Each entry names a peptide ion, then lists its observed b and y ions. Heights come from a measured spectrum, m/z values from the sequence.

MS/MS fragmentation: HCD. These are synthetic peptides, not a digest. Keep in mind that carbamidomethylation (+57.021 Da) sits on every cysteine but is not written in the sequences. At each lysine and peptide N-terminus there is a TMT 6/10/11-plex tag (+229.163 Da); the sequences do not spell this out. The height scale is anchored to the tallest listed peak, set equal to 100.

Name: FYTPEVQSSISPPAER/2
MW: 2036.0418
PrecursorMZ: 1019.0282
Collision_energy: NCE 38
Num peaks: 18
175.119 40 y1
377.239 100 b1
472.251 11 y4
540.302 92 b2
569.304 53 y5
641.350 71 b3
656.336 20 y6
769.420 7 y7
856.452 6 y8
867.445 30 b5
943.484 18 y9
966.513 14 b6
1071.543 17 y10
1094.572 12 b7
1170.611 20 y11
1268.636 6 b9
1396.707 80 y13
1497.754 16 y14

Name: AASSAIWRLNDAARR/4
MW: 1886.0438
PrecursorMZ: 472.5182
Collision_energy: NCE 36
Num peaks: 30
175.119 28 y1
201.632 2 y3(2+)
237.151 100 y4(2+)
294.664 1 y5(2+)
301.207 8 b1
351.686 1 y6(2+)
372.244 11 b2
386.548 1 y9(3+)
402.257 3 y3
408.228 5 y7(2+)
424.242 2 y10(3+)
447.921 2 y11(3+)
459.276 12 b3
476.932 1 y12(3+)
486.278 1 y8(2+)
505.943 2 y13(3+)
529.622 3 y14(3+)
536.809 3 b8(2+)
546.308 20 b4
571.651 3 b14(3+)
579.318 5 y9(2+)
617.346 22 b5
635.860 2 y10(2+)
650.372 2 b10(2+)
671.379 1 y11(2+)
707.886 28 b11(2+)
714.895 2 y12(2+)
730.430 6 b6
758.411 3 y13(2+)
793.929 3 y14(2+)

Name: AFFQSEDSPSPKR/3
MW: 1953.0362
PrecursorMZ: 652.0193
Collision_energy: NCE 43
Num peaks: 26
175.119 35 y1
301.207 68 b1
315.218 9 y3(2+)
358.734 2 y4(2+)
407.261 15 y5(2+)
448.276 76 b2
450.777 100 y6(2+)
508.290 6 y7(2+)
595.344 41 b3
616.328 3 y9(2+)
629.430 6 y3
680.357 3 y10(2+)
716.462 4 y4
723.403 23 b4
753.891 4 y11(2+)
810.435 7 b5
813.514 9 y5
827.425 3 y12(2+)
900.546 14 y6
939.477 4 b6
1015.573 3 y7
1054.504 16 b7
1141.536 2 b8
1144.616 2 y8
1231.648 5 y9
1325.621 1 b10

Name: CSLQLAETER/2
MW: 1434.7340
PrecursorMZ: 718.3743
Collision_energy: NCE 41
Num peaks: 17
175.119 59 y1
304.162 6 y2
359.690 5 y6(2+)
390.201 21 b1
405.209 19 y3
477.233 28 b2
534.252 4 y4
590.317 32 b3
605.289 8 y5
718.373 100 y6
831.460 21 b5
846.432 6 y7
902.497 12 b6
959.516 6 y8
1031.539 5 b7
1046.548 11 y9
1132.587 1 b8

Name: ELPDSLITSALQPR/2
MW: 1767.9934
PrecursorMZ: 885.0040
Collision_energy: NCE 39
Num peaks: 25
175.119 5 y1
272.172 14 y2
359.213 100 b1
400.230 4 y3
472.297 44 b2
499.803 1 y9(2+)
513.314 3 y4
569.350 1 b3
584.352 5 y5
671.383 5 y6
684.377 21 b4
771.409 10 b5
772.431 10 y7
884.493 19 b6
885.515 63 y8
997.577 5 b7
998.599 5 y9
1085.631 25 y10
1098.624 2 b8
1185.656 1 b9
1200.658 3 y11
1256.694 1 b10
1297.711 24 y12
1369.778 1 b11
1410.795 6 y13

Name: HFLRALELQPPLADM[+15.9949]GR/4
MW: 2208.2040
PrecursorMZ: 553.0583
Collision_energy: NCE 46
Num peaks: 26
175.119 35 y1
184.118 2 b1(2+)
232.140 16 y2
257.652 3 b2(2+)
261.832 3 b4(3+)
323.206 3 b6(3+)
367.229 37 b1
379.176 14 y3
388.192 4 y7(2+)
392.245 34 b4(2+)
427.764 16 b5(2+)
484.306 22 b6(2+)
494.203 5 y4
514.298 26 b2
548.827 100 b7(2+)
565.240 16 y5
605.369 11 b8(2+)
627.382 14 b3
669.398 7 b9(2+)
678.324 9 y6
766.451 22 b11(2+)
775.377 8 y7
783.483 6 b4
854.520 3 b5
967.604 3 b6
1096.646 14 b7

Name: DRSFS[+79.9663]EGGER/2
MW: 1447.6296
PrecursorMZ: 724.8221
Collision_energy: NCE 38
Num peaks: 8
175.119 100 y1
304.162 9 y2
345.197 36 b1
418.204 82 y4
501.298 16 b2
547.247 22 y5
552.727 9 y9(2+)
735.399 7 b4

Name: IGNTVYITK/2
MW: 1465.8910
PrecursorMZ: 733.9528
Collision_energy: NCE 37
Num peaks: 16
343.254 67 b1
376.276 72 y1
400.276 29 b2
477.323 100 y2
514.319 47 b3
590.407 59 y3
615.366 80 b4
714.435 88 b5
753.471 92 y4
852.539 31 y5
877.498 90 b6
953.587 18 y6
990.582 46 b7
1067.630 9 y7
1091.630 15 b8
1124.651 47 y8

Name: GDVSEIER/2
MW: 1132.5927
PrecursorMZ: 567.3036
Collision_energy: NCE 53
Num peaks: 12
175.119 86 y1
287.192 11 b1
304.162 9 y2
317.164 3 y5(2+)
402.219 100 b2
417.246 13 y3
501.287 31 b3
546.288 2 y4
588.319 33 b4
633.320 4 y5
717.362 17 b5
732.389 16 y6

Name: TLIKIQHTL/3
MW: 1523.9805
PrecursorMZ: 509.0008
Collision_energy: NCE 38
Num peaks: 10
132.102 7 y1
233.150 9 y2
331.218 3 b1
370.208 4 y3
444.302 10 b2
457.826 72 b4(2+)
514.368 46 b5(2+)
557.386 4 b3
578.397 100 b6(2+)
646.926 6 b7(2+)